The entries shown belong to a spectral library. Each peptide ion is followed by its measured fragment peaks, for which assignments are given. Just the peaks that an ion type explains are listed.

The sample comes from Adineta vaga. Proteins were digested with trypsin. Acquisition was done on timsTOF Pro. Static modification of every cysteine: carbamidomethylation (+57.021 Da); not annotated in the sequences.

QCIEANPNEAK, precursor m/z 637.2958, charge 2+
1) 628.290|1000 <p-H2O++>
2) 872.410|990 <y8>
3) 558.291|902 <y5>
4) 672.332|840 <y6>
5) 743.372|734 <y7>
6) 1273.593|704 <p>
7) 985.494|500 <y9>
8) 385.155|385 <b3-NH3>
9) 698.293|316 <b6-H2O>
10) 514.199|265 <b4-NH3>
11) 289.095|216 <b2>
12) 1145.531|193 <y10>
13) 854.391|175 <y8-H2O>
14) 272.071|167 <b2-NH3>
15) 585.234|109 <b5-NH3>
16) 540.279|78 <y5-H2O>
17) 384.174|77 <b3-H2O>
Confidence: confident, 99%

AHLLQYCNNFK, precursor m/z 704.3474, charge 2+
1) 1336.648|1000 <y10>
2) 1086.502|992 <y8>
3) 322.188|945 <b3>
4) 1199.588|899 <y9>
5) 973.424|706 <y7>
6) 845.360|679 <y6>
7) 682.298|559 <y5>
8) 435.273|431 <b4>
9) 563.330|388 <b5>
10) 522.267|318 <y4>
11) 726.393|205 <b6>
12) 1114.511|199 <b9>
13) 886.428|162 <b7>
14) 1319.611|162 <y10-NH3>
15) 294.180|146 <y2>
16) 1097.492|142 <b9-NH3>
17) 209.103|139 <b2>
18) 505.244|104 <y4-NH3>
19) 665.273|91 <y5-NH3>
20) 1261.582|82 <b10>
21) 304.179|80 <b3-H2O>
22) 695.340|75 <p-H2O++>
23) 294.189|72 <a3>
24) 828.330|70 <y6-NH3>
Confidence: confident, 99%

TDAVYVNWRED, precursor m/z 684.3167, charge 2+
1) 981.443|1000 <y7>
2) 818.382|544 <y6>
3) 719.311|455 <y5>
4) 288.120|325 <b3>
5) 1080.508|288 <y8>
6) 387.188|197 <b4>
7) 605.267|157 <y4>
8) 1151.549|119 <y9>
9) 217.081|85 <b2>
10) 359.195|81 <a4>
11) 702.290|71 <y5-NH3>
12) 964.422|68 <y7-NH3>
13) 550.247|68 <b5>
14) 419.188|61 <y3>
15) 522.257|59 <a5>
16) 649.319|43 <b6>
17) 532.241|33 <b5-H2O>
18) 631.312|25 <b6-H2O>
19) 621.325|19 <a6>
20) 402.160|18 <y3-NH3>
21) 491.228|17 <y7++>
22) 801.352|16 <y6-NH3>
Confidence: confident, 99%

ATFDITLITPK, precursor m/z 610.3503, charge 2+
1) 672.430|1000 <y6>
2) 900.540|877 <y8>
3) 785.513|581 <y7>
4) 1047.610|544 <y9>
5) 345.215|346 <y3>
6) 571.383|271 <y5>
7) 435.189|202 <b4>
8) 458.298|193 <y4>
9) 244.165|171 <y2>
10) 364.150|117 <int(TFD)>
11) 477.234|105 <int(TFDI)>
12) 443.249|97 <int(DITL)>
13) 429.273|87 <int(TLIT)>
14) 330.167|87 <int(DIT)>
15) 631.311|69 <b6-H2O>
16) 744.394|66 <b7-H2O>
17) 649.320|63 <b6>
18) 263.103|61 <int(FD)>
19) 312.156|53 <int(DIT-H2O)>
20) 520.280|49 <a5>
21) 767.497|47 <y7-H2O>
22) 654.423|47 <y6-H2O>
23) 882.524|46 <y8-H2O>
24) 417.178|40 <b4-H2O>
25) 1029.600|40 <y9-H2O>
26) 762.401|34 <b7>
27) 548.270|34 <b5>
28) 1148.654|31 <y10>
29) 346.139|29 <int(TFD-H2O)>
30) 441.308|25 <int(ITLI)>
Confidence: confident, 99%

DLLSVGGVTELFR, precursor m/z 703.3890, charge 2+
1) 878.472|1000 <y8>
2) 1064.575|562 <y10>
3) 977.541|321 <y9>
4) 821.452|255 <y7>
5) 411.225|196 <y7++>
6) 665.363|180 <y5>
7) 342.202|83 <b3>
8) 429.236|77 <b4>
9) 1177.656|72 <y11>
10) 229.118|72 <b2>
11) 510.293|69 <b5-H2O>
12) 764.429|65 <y6>
13) 694.386|29 <p-H2O++>
14) 435.271|27 <y3>
15) 585.320|26 <b6>
16) 1046.565|22 <y10-H2O>
17) 567.312|22 <b6-H2O>
18) 624.335|21 <b7-H2O>
19) 201.123|20 <a2>
20) 642.346|18 <b7>
21) 614.354|16 <a7>
22) 1159.640|14 <y11-H2O>
23) 861.447|12 <y8-NH3>
24) 824.455|11 <b9-H2O>
Confidence: confident, 99%